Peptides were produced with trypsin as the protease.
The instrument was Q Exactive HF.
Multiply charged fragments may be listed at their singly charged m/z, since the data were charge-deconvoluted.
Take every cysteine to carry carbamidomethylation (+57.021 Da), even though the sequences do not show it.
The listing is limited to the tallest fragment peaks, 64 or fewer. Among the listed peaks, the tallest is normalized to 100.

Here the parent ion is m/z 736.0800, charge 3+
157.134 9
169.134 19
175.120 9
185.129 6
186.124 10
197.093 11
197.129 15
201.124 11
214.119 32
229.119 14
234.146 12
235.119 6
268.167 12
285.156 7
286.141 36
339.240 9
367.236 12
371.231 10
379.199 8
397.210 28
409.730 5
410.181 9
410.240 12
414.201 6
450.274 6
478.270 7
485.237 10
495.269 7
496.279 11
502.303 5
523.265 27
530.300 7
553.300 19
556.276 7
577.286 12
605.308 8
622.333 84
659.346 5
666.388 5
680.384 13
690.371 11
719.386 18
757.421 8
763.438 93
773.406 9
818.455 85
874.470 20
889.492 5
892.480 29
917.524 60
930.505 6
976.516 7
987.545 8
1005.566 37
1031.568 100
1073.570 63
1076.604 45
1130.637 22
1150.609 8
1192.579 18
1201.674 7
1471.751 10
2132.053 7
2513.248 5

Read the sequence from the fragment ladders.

The 3+ precursor ion, m/z 736.0800, has neutral mass 2205.218 Da.

y fragments, read from the C-terminus, starting with one water and one proton (19.018):
y2 234.146: +215.128 = a gap that may be K + S (this step gives no order)
y3 397.210: +163.064 = Y
y4 496.279: +99.069 = V
y5 553.300: +57.021 = G
y6 666.388: +113.088 = L/I
y7 763.438: +97.050 = P
y8 892.480: +129.042 = E
y9 1005.566: +113.086 = L/I
y10 1076.604: +71.038 = A
Mass difference, last y ion to MH+: 1129.62 = an unresolved gap

In the b series, reading runs from the N-terminus and begins at a proton (1.007):
b? 410.181: +409.174 = an unresolved gap
b? 523.265: +113.084 = L/I
b? 622.333: +99.068 = V
b? 719.386: +97.053 = P
b? 818.455: +99.069 = V
b? 917.524: +99.069 = V
b? 1031.568: +114.044 = N
b? 1130.637: +99.069 = V
b? 1201.674: +71.037 = A

That gives [gap 409.174]LVPVVNVALEPLGVY[gap 215.128]; these steps do not settle the rest. Any L could be I.

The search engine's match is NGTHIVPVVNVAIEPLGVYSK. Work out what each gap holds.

409.174 = NGTH (calculated 409.171)
215.128 = SK (calculated 215.127)
Calculated mass 2205.216 Da; observed 2205.218 Da.

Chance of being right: 99%
Matched peaks:
* 234.146 = y2 +SK
* 397.210 = y3 +Y
* 496.279 = y4 +V
* 553.300 = y5 +G
* 666.388 = y6 +L
* 763.438 = y7 +P
* 892.480 = y8 +E
* 1005.566 = y9 +I
* 1076.604 = y10 +A
* 410.181 = b4
* 523.265 = b5 +I
* 622.333 = b6 +V
* 719.386 = b7 +P
* 818.455 = b8 +V
* 409.730 = b8++
* 917.524 = b9 +V
* 1031.568 = b10 +N
* 1130.637 = b11 +V
* 1201.674 = b12 +A
* 379.199 = y3-H2O
* 478.270 = y4-H2O
* 874.470 = y8-H2O
* 605.308 = b6-NH3
* 495.269 = a5
* 157.134 = AI-CO internal
* 169.134 = VP-CO internal
* 185.129 = AI internal
* 186.124 = VN-CO internal
* 197.129 = VP internal
* 214.119 = VN internal
* 268.167 = PLG internal
* 285.156 = NVA internal
* 367.236 = PLGV internal
* 410.240 = PVVN internal
* 530.300 = PLGVY internal